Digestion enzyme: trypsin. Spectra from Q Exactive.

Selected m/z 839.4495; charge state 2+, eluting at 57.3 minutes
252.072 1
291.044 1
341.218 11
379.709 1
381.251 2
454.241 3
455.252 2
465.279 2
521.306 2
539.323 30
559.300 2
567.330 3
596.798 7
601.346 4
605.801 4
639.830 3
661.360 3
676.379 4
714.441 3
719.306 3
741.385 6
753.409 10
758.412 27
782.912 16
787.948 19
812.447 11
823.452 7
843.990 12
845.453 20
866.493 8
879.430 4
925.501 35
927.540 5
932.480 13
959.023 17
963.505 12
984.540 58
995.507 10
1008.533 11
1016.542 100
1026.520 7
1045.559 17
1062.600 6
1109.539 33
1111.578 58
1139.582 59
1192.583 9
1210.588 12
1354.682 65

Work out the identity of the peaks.
341.218	y3+ +PPK
539.323	y5+ +PT
741.385	y7+ +SD
925.501	y9+ +IA
1111.578	y10+ +W
1354.682	y12+ +GW
782.912	y14++ +PI
381.251	b4+
567.330	b5+ +W
753.409	b6+ +W
866.493	b7+ +I
1139.582	b10+ +ASD
521.306	y5-H2O+

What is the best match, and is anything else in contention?
IPIGWWIASDPTPPK - 0.90

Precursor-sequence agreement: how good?
We calculate m/z 839.4536, so the error is -4.9 ppm.

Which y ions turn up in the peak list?
y3, y5, y7, y9, y10, y12 and y14.